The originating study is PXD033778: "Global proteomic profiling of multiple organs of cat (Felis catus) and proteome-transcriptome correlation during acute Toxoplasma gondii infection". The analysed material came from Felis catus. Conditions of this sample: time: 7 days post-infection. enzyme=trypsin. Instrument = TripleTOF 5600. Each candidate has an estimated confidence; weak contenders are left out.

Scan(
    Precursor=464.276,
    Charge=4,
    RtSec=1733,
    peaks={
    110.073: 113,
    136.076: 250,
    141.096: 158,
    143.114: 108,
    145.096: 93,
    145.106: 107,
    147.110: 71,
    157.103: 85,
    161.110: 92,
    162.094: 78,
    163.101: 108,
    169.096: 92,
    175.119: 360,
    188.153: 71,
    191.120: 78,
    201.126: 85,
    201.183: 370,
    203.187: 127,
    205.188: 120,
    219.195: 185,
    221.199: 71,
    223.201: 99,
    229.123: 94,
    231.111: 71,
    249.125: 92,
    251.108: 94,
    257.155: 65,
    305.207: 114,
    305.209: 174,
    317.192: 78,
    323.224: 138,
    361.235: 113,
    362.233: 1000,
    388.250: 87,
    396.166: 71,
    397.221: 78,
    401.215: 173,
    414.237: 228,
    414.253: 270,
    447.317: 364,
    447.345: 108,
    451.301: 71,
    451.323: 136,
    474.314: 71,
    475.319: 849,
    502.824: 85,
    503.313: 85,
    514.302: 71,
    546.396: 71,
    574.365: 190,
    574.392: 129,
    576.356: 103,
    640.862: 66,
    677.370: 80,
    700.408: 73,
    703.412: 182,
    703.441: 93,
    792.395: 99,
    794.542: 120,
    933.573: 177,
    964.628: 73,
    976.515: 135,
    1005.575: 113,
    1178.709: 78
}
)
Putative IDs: {"[iTRAQ8plex]-GIVEFASK[iTRAQ8plex]PAAR": 0.90}
Chemical formula: C70[13C]14H140N22[15N]2O22
Calculated monoisotopic mass: 1853.0984 Da
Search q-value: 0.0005
Neutral mass: 1853.075 Da
Residues whose order the peaks leave open: F5-A6, S7-K8
Peak labels: {"y1": 175.119, "y3": 317.192, "b1": 362.233, "y4-NH3": 397.221, "y4": 414.253, "a2": 447.317, "b2": 475.319, "a3": 546.396, "b3": 574.392, "y8++": 576.356, "y9++": 640.862, "b4": 703.441, "y6": 933.573}